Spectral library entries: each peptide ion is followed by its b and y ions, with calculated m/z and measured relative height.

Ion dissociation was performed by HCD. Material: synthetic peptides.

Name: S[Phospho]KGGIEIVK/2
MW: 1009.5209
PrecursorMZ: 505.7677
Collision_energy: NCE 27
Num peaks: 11
147.113 28 y1+
246.181 13 y2+
359.265 7 y3+
422.269 7 y8++
488.308 4 y4+
601.392 1 y5+
652.270 4 b6+
658.413 30 y6+
715.435 100 y7+
765.354 2 b7+
864.423 2 b8+

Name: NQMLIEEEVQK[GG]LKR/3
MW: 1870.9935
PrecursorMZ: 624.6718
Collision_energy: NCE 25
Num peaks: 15
175.119 2 y1+
243.109 28 b2+
374.149 11 b3+
443.285 1 y6++
487.233 3 b4+
572.328 4 y8++
636.849 17 y9++
658.436 1 y4+
693.391 41 y10++
729.360 1 b6+
749.933 54 y11++
786.494 2 y5+
815.453 100 y12++
879.483 2 y13++
1272.691 1 y9+

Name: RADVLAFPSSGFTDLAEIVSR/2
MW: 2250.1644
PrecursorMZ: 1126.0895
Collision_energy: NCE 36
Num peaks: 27
175.119 47 y1+
228.146 10 b2+
262.151 13 y2+
343.172 84 b3+
361.219 9 y3+
442.241 11 b4+
474.303 40 y4+
555.325 20 b5+
603.346 8 y5+
626.362 27 b6+
674.383 14 y6+
773.430 66 b7+
787.467 100 y7+
902.494 8 y8+
957.515 9 b9+
1003.542 6 y9+
1101.569 11 b11+
1150.610 6 y10+
1207.632 6 y11+
1294.664 10 y12+
1381.696 6 y13+
1464.712 53 b14+
1478.749 41 y14+
1625.817 8 y15+
1696.854 12 y16+
1777.875 17 b17+
1909.007 10 y18+

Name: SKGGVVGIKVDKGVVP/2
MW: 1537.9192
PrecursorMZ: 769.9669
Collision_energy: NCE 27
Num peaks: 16
116.071 2 y1+
215.139 4 y2+
216.134 4 b2+
429.246 4 b5+
528.314 4 b6+
584.856 2 b12++
585.336 1 b7+
613.367 2 b13++
662.403 2 y14++
662.901 15 b14++
712.435 100 b15++
726.451 3 y15++
1011.620 2 y10+
1110.688 1 y11+
1209.757 2 y12+
1324.795 3 b14+

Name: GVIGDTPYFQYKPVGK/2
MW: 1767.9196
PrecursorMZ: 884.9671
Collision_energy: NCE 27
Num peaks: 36
147.113 3 y1+
157.097 7 b2+
204.134 15 y2+
270.181 8 b3+
303.203 3 y3+
327.203 4 b4+
400.255 61 y4+
442.230 5 b5+
528.350 16 y5+
543.277 24 b6+
565.306 2 y9++
613.832 26 y10++
640.330 1 b7+
664.356 31 y11++
691.414 14 y6+
721.869 6 y12++
750.380 39 y13++
803.393 3 b8+
806.922 61 y14++
811.914 1 b15++
819.472 13 y7+
856.456 2 y15++
950.462 4 b9+
966.541 16 y8+
1078.520 4 b10+
1129.604 7 y9+
1226.657 100 y10+
1241.584 5 b11+
1327.704 23 y11+
1369.679 7 b12+
1442.731 11 y12+
1466.731 2 b13+
1499.753 34 y13+
1565.800 5 b14+
1612.837 5 y14+
1622.821 2 b15+

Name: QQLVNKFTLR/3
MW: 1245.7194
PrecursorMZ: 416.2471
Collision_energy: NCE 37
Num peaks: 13
175.119 49 y1+
257.124 5 b2+
288.203 17 y2+
332.711 7 y5++
370.208 3 b3+
389.251 81 y3+
389.732 10 y6++
439.266 2 y7++
495.808 1 y8++
536.319 100 y4+
664.414 25 y5+
778.457 30 y6+
877.525 6 y7+

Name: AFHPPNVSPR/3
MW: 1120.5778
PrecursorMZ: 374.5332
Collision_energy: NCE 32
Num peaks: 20
136.589 5 y2++
175.119 56 y1+
180.106 3 y3++
219.113 3 b2+
227.116 2 b4++
272.172 100 y2+
332.664 3 b6++
335.188 10 y6++
356.172 36 b3+
359.204 86 y3+
383.714 21 y7++
452.243 4 y8++
453.224 10 b4+
458.272 33 y4+
550.277 3 b5+
572.315 12 y5+
664.320 30 b6+
669.368 14 y6+
763.389 4 b7+
766.421 33 y7+

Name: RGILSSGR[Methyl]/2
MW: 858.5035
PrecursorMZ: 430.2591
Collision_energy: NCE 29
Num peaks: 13
189.135 67 y1+
214.130 5 b2+
246.156 4 y2+
327.214 5 b3+
333.188 10 y3+
420.220 30 y4+
440.298 19 b4+
527.330 19 b5+
533.304 43 y5+
614.362 22 b6+
646.388 31 y6+
671.383 70 b7+
703.410 100 y7+

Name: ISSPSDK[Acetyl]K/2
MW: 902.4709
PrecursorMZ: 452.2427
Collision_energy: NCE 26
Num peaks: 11
147.113 5 y1+
201.123 41 b2+
288.155 3 b3+
308.669 35 y5++
317.218 28 y2+
352.185 41 y6++
432.245 6 y3+
519.277 15 y4+
616.330 87 y5+
703.362 97 y6+
790.394 100 y7+